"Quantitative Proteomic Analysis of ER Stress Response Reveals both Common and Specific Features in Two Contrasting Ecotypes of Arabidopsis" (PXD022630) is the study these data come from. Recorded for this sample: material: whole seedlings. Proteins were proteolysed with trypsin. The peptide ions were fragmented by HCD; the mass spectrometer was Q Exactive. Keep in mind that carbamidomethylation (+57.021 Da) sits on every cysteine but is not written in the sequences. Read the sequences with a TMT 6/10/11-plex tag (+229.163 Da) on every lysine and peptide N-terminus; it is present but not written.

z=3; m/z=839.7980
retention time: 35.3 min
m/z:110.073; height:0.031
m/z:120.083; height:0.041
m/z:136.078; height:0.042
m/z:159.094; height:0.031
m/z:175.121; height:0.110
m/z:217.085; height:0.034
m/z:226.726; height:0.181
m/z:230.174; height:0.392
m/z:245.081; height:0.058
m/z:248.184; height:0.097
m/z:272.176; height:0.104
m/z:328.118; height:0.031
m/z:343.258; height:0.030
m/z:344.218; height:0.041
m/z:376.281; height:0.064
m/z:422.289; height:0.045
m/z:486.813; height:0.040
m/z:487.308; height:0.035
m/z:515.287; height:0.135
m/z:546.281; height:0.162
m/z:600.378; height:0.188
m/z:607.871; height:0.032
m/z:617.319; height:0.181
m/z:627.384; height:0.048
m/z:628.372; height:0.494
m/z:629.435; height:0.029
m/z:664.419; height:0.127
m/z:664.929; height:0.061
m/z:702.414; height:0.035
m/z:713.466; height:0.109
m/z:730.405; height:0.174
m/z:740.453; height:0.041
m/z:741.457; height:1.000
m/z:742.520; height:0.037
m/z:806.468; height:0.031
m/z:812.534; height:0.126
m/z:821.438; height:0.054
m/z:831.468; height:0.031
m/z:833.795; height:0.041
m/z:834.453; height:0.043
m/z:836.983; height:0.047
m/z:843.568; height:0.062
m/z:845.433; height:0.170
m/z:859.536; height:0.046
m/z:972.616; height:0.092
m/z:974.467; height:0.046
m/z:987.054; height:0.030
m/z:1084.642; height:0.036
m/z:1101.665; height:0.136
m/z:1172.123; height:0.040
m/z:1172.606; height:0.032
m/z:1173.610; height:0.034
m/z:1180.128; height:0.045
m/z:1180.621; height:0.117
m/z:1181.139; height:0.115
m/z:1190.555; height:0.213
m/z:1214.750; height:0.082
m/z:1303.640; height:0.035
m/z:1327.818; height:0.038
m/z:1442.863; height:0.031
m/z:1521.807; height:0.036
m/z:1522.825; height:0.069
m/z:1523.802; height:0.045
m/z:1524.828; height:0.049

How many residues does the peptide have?
It has 18 residues.

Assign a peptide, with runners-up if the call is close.
NSDAIDETDLLEETLKPR (99%)

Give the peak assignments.
y1+ (175.121), intact tag (230.174), y2+ (272.176), b1+ (344.218), y5++ (422.289), y6++ (486.813), y6++ M+1 (487.308), b3+ (546.281), y8++ (607.871), b4+ (617.319), y3+ (629.435), y9++ (664.419), y9++ M+1 (664.929), a5+ (702.414), b5+ (730.405), y4+ (742.520), p-H2O+++ (833.795), y12++ (836.983), y5+ (843.568), b6+ (845.433), y6+ (972.616), b7+ (974.467), y7-NH3+ (1084.642), y7+ (1101.665), b17++ (1172.123), b17++ M+1 (1172.606), b9+ (1190.555), y8+ (1214.750), b10+ (1303.640), y9+ (1327.818), y10+ (1442.863)

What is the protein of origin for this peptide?
Alpha/beta-Hydrolases superfamily protein (C24_LOCUS14546, A0A5S9XHG3), residues 289 to 306 (other genes whose proteins hold it: 3).

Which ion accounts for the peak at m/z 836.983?
Ion y12++ is the peak at m/z 836.983: the last 12 residues (ETDLLEETLKPR), charge 2+.

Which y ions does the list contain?
y1, y2, y3, y4, y5, y6, y7, y8, y9, y10 and y12.

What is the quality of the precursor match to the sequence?
The m/z calculates to 839.7865, so the error is +13.7 ppm.